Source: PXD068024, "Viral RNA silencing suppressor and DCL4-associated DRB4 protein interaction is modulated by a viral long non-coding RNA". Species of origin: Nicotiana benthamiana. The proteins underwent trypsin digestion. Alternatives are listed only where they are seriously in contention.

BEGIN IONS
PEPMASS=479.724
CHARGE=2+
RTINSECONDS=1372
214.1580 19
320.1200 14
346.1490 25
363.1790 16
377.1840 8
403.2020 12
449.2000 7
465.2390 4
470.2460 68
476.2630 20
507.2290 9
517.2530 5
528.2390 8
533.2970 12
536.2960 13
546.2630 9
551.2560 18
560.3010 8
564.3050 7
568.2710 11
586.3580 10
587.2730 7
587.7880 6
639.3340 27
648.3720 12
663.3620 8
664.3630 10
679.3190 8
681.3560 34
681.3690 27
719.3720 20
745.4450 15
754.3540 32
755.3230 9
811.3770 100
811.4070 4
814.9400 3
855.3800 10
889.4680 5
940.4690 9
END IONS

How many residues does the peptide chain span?
8 residues.

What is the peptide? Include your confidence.
FGDYLGMR
Estimated confidence: confident

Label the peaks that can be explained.
  320.1200 b(3)+
  346.1490 y(3)-NH3+
  363.1790 y(3)+
  449.2000 internal GDYL
  476.2630 y(4)+
  639.3340 y(5)+
  754.3540 y(6)+
  811.3770 y(7)+

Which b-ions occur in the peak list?
b3.